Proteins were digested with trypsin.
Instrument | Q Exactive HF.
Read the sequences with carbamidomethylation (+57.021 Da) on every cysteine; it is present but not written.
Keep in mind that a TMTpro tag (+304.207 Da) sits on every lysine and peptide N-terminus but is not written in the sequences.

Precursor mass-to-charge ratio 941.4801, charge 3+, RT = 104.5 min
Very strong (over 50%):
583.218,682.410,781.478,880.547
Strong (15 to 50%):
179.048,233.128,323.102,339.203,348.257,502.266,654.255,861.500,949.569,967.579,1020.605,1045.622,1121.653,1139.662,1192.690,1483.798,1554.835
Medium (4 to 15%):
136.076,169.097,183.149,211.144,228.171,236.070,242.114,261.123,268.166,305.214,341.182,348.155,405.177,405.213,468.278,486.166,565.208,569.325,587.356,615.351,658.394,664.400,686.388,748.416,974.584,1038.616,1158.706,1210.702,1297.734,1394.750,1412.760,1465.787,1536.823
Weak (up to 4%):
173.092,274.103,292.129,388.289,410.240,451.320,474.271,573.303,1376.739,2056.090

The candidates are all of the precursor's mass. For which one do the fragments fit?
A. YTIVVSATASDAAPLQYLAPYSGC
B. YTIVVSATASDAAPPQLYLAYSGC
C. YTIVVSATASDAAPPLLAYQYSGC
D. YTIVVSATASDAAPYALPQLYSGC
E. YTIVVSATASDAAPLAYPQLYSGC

A
Count the b and y ions that match: 20 for A, 17 for B, 17 for C, 17 for D and 17 for E.

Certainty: 99%
Marked peaks: 136.076 Imm-Y; 169.097 int AP; 173.092 int AT; 179.048 y_1; 183.149 int PL-CO; 211.144 int PL; 233.128 int PY-CO; 236.070 y_2; 261.123 int PY; 274.103 int ASD; 292.129 int QY; 305.214 whole tag; 323.102 y_3; 339.203 int PLQ; 348.155 int PYS; 405.177 int PYSG; 405.213 int LQY; 410.240 int APLQ; 468.278 b_1; 486.166 y_4; 502.266 int PLQY; 565.208 y_5-H2O; 569.325 b_2; 583.218 y_5; 615.351 int PLQYL; 654.255 y_6; 664.400 b_3-H2O; 682.410 b_3; 686.388 int PLQYLA; 781.478 b_4; 880.547 b_5; 949.569 b_6-H2O; 967.579 b_6; 1020.605 b_7-H2O; 1038.616 b_7; 1121.653 b_8-H2O; 1139.662 b_8; 1192.690 b_9-H2O; 1210.702 b_9; 1297.734 b_10; 1394.750 b_11-H2O; 1412.760 b_11; 1465.787 b_12-H2O; 1483.798 b_12; 1536.823 b_13-H2O; 1554.835 b_13; 2056.090 b_17